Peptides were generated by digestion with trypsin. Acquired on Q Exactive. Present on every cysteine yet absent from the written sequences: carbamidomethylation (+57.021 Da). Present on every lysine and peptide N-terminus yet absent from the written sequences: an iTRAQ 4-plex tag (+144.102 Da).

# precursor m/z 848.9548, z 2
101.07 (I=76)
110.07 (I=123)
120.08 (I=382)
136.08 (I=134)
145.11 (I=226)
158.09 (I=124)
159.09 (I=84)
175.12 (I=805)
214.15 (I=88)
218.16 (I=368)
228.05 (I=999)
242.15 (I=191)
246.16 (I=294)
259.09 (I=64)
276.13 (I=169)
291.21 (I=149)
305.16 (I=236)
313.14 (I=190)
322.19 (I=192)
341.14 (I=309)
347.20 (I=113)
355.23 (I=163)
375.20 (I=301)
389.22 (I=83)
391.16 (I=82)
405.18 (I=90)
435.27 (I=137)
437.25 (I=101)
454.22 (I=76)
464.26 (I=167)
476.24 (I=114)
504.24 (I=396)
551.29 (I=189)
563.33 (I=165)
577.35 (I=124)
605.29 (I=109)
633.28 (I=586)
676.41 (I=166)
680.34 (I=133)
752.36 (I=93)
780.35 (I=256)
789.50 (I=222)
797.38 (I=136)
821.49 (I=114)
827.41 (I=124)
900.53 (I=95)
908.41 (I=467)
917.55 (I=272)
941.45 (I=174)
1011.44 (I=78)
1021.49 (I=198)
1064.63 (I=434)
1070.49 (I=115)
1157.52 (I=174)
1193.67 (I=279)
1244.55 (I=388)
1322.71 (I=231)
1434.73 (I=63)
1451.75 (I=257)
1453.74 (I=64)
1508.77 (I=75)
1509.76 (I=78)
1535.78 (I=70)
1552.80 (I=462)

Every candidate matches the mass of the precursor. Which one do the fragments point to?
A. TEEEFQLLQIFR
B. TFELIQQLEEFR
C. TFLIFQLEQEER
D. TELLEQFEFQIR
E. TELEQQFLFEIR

Which one? A, TEEEFQLLQIFR.

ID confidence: 99%
Annotated peaks: 101.07 is imm(Q), 120.08 is imm(F), 145.11 is intact tag, 158.09 is y1-NH3, 175.12 is y1, 214.15 is internal QL-CO, 218.16 is a1, 242.15 is internal QL, 246.16 is b1, 259.09 is internal EE, 276.13 is internal FQ, 305.16 is y2-NH3, 322.19 is y2, 347.20 is a2, 355.23 is internal QLL, 375.20 is b2, 389.22 is internal FQL, 405.18 is internal EFQ, 435.27 is y3, 476.24 is a3, 504.24 is b3, 563.33 is y4, 605.29 is a4, 633.28 is b4, 676.41 is y5, 752.36 is a5, 780.35 is b5, 789.50 is y6, 900.53 is y7-NH3, 908.41 is b6, 917.55 is y7, 1021.49 is b7, 1064.63 is y8, 1193.67 is y9, 1322.71 is y10, 1434.73 is y11-NH3, 1451.75 is y11